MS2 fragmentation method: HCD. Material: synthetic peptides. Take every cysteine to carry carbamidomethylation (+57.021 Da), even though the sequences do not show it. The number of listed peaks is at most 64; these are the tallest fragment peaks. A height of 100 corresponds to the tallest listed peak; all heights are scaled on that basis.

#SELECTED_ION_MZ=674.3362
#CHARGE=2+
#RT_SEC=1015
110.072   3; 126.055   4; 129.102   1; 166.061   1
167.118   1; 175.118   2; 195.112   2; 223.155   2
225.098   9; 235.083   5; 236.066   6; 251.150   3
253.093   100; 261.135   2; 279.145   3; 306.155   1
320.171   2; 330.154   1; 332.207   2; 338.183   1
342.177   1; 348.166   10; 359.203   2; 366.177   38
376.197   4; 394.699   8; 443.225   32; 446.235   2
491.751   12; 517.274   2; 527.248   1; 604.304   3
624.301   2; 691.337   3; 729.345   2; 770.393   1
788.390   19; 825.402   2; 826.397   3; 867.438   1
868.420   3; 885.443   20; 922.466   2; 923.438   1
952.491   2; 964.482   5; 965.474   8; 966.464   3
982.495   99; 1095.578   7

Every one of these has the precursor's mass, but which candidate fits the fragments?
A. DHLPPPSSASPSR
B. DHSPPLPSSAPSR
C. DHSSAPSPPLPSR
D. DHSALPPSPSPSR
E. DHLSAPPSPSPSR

A, that is, DHLPPPSSASPSR. The counts of b and y ions that match are 15 for A, 6 for B, 4 for C, 5 for D and 8 for E.

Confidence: very high, 99%
Marked peaks: 110.072 -> immonium H, 167.118 -> internal PP-28, 175.118 -> y1, 195.112 -> internal PP, 223.155 -> internal HL-28, 225.098 -> a2, 235.083 -> b2-18, 251.150 -> internal HL, 253.093 -> b2, 338.183 -> a3, 342.177 -> y3-17, 348.166 -> b3-18, 359.203 -> y3, 366.177 -> b3, 394.699 -> y8(2+), 443.225 -> y9(2+), 446.235 -> y4, 491.751 -> y10(2+), 517.274 -> y5, 527.248 -> internal PPSSAS, 604.304 -> y6, 691.337 -> y7, 788.390 -> y8, 867.438 -> y9-18, 868.420 -> y9-17, 885.443 -> y9, 964.482 -> y10-18, 965.474 -> y10-17, 982.495 -> y10, 1095.578 -> y11